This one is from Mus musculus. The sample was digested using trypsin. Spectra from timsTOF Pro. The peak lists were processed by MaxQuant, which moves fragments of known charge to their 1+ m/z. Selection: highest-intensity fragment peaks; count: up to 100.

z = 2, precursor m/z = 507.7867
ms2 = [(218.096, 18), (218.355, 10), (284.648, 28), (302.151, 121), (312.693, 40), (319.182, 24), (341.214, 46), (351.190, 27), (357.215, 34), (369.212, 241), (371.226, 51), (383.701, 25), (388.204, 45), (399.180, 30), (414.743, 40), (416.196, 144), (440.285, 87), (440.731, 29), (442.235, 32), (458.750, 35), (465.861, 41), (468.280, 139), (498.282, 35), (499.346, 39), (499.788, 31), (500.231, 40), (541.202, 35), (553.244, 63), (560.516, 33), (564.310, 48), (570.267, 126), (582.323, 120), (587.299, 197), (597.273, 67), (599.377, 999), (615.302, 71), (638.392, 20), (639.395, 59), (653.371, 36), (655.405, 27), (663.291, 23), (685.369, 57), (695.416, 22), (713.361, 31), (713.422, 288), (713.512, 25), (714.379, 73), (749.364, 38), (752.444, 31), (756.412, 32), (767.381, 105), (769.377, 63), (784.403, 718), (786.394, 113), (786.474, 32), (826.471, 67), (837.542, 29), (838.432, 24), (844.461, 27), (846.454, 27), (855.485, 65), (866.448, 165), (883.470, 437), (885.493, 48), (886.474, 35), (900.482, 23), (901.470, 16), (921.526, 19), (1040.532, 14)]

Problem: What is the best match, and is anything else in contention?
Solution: GLMNPGK(+86.04)VL, 0.90

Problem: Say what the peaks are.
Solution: y5+ at 599.377, b7+ at 784.403, b8+ at 883.470, y6+ at 713.422, int PGK(+86.04) at 369.212, b8-NH3+ at 866.448, b4+ at 416.196, int PGK(+86.04)V at 468.280, b6+ at 570.267, b3+ at 302.151, b7-NH3+ at 767.381, b6-NH3+ at 553.244, int GK(+86.04)V at 371.226, a4+ at 388.204, y6++ at 357.215, b8++ at 442.235, a7+ at 756.412, y7+ at 844.461, b7-H2O++ at 383.701

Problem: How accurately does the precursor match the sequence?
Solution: The calculated value is m/z 507.7863, and the resulting error is +0.9 ppm.

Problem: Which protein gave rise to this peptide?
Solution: Probable D-lactate dehydrogenase, mitochondrial (Ldhd, Q7TNG8), residues 476 to 484.

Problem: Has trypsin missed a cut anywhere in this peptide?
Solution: No.